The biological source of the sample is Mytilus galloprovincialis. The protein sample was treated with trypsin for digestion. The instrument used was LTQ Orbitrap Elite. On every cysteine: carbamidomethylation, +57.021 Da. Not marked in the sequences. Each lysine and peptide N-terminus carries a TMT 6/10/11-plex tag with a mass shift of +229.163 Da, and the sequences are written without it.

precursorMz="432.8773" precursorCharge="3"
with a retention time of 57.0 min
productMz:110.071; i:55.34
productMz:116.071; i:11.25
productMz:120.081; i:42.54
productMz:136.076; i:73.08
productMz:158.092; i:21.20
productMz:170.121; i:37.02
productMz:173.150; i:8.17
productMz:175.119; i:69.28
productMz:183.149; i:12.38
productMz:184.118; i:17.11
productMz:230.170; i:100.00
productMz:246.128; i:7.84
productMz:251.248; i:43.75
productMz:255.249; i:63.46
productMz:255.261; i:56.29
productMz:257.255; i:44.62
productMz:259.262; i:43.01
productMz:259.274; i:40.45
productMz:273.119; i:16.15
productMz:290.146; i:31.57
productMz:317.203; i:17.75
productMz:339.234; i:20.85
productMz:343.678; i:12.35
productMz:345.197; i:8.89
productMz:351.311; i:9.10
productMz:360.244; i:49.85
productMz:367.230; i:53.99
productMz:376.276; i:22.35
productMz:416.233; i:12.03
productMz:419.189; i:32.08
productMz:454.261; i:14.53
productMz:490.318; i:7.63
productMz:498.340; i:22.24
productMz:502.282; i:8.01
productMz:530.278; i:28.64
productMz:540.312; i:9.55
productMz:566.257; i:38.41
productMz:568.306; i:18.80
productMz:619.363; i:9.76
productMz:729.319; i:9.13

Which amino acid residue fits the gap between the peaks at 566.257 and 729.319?
Here the gap is 163.062, a match for tyrosine (Y) with its residue mass of 163.063.

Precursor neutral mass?
From (m/z − 1.00728) × 3 we get 1295.610 Da.

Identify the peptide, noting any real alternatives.
HSNYFEDR
Confidence: 0.99

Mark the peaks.
110.07 immonium H, 120.08 immonium F, 136.08 immonium Y, 158.09 y(1)-NH3, 175.12 y(1), 184.12 b(1)^2+, 230.17 cleaved tag, 273.12 y(2)-NH3, 290.15 y(2), 339.23 a(1), 367.23 b(1), 419.19 y(3), 454.26 b(2), 540.31 a(3), 566.26 y(4), 568.31 b(3), 729.32 y(5)

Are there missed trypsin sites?
None were missed.

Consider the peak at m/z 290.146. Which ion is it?
Ion: y(2). m/z: 290.146. Corresponds to the last 2 residues (DR), charge 1+.